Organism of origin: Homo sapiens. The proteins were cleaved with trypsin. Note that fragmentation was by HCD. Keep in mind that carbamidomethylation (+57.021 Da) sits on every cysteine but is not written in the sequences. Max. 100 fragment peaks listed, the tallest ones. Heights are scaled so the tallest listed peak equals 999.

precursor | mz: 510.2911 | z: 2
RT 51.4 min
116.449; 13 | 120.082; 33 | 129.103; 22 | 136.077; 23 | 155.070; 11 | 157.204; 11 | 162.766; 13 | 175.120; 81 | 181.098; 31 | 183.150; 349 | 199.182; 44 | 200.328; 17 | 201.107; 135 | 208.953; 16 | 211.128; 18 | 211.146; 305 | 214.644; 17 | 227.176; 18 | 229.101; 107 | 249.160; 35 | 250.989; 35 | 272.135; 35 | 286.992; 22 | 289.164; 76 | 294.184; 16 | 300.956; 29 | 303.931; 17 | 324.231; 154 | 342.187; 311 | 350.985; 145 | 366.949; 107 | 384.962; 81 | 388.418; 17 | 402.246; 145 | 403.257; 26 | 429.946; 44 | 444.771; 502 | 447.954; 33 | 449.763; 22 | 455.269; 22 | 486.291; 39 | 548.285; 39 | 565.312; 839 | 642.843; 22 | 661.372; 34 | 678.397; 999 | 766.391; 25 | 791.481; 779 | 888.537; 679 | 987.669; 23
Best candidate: MPLLYLNR - 99%
Precursor error: +4.2 ppm | Share of listed intensity explained: 86% | Measured neutral mass: 1018.568 Da
Fragment ions: 175.12 [y1] | 289.16 [y2] | 402.25 [y3] | 565.31 [y4] | 678.40 [y5] | 791.48 [y6] | 888.54 [y7] | 444.77 [y7^2] | 229.10 [b2] | 342.19 [b3] | 455.27 [b4] | 272.14 [y2-NH3] | 548.29 [y4-NH3] | 661.37 [y5-NH3] | 201.11 [a2] | 183.15 [PL-CO internal] | 199.18 [LL-CO internal] | 211.15 [PL internal] | 227.18 [LL internal] | 324.23 [PLL internal] | 136.08 [immonium Y]